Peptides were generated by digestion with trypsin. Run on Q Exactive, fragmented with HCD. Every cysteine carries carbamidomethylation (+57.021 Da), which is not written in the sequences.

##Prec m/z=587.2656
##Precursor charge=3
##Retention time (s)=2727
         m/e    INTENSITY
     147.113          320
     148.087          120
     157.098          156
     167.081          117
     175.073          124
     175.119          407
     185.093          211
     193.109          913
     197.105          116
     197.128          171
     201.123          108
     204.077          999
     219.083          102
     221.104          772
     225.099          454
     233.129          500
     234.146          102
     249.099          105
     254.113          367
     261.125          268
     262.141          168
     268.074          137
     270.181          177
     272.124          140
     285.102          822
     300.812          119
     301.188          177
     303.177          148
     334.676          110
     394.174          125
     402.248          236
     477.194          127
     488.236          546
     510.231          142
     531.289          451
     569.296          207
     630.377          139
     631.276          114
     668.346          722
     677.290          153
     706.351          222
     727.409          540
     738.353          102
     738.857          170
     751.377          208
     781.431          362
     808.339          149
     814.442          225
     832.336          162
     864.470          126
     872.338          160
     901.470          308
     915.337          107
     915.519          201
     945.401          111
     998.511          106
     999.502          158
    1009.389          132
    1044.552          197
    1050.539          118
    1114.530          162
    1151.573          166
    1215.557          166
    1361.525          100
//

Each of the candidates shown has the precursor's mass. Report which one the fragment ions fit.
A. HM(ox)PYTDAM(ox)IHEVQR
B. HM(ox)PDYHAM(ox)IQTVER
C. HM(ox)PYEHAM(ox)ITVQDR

Best fit: A

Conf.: 99%
Labelled peaks:
175.119,y1
221.104,b2-64
285.102,b2
303.177,y2
334.676,y5(2+)
402.248,y3
477.194,internal PYTD
531.289,y4
668.346,y5
706.351,y12-64(2+)
738.353,y12(2+)
738.857,y12(2+) 13C
781.431,y6
832.336,b7
864.470,y7-64
999.502,y8
1114.530,y9
1151.573,y10-64